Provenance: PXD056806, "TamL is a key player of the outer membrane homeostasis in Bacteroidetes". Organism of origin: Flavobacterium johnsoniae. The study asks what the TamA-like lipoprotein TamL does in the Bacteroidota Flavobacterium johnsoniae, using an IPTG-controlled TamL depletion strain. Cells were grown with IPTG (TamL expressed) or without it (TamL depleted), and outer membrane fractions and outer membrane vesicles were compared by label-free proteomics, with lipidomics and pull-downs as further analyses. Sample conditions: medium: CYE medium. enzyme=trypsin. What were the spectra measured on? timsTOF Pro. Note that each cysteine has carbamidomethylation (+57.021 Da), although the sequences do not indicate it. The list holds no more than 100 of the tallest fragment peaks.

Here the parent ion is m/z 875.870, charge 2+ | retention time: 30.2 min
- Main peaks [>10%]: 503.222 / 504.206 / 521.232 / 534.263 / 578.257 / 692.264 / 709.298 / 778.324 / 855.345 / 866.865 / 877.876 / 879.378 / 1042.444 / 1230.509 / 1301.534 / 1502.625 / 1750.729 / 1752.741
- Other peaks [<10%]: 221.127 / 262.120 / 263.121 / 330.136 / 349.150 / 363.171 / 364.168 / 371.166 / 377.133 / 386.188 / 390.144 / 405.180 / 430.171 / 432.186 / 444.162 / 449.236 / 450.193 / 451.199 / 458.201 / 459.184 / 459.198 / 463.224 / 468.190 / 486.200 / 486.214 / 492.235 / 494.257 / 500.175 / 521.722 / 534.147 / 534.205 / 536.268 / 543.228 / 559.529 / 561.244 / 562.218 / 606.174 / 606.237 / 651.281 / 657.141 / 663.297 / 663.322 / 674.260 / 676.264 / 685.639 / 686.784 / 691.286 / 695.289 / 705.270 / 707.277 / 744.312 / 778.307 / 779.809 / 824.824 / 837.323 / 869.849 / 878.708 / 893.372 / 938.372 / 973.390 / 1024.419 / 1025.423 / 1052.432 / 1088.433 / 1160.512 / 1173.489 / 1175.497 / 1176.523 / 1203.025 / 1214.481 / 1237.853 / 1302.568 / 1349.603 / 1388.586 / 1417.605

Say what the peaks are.
y5 534.263
y6 +E 663.297
y7 +D 778.324
y8 +T 879.378
y9 +Y 1042.444
y9++ 521.722
y10 +M 1173.489
y11 +G 1230.509
y12 +A 1301.534
y12++ 651.281
y13 +S 1388.586
y14 +N 1502.625
b3 +TFN 363.171
b4 +S 450.193
b5 +A 521.232
b6 +G 578.257
b7 +M 709.298
b9 +YT 973.390
b10 +D 1088.433
y9-H2O 1024.419
y9-NH3 1025.423
b4-H2O 432.186
b5-H2O 503.222
b5-NH3 504.206
b7-H2O 691.286
b7-NH3 692.264
b8-NH3 855.345
a2 221.127
p-H2O++ 866.865
p 1750.729
internal-FN 262.120
internal-FNS 349.150

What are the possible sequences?
TFNSAGMYTDESGNTR
Probability: 0.99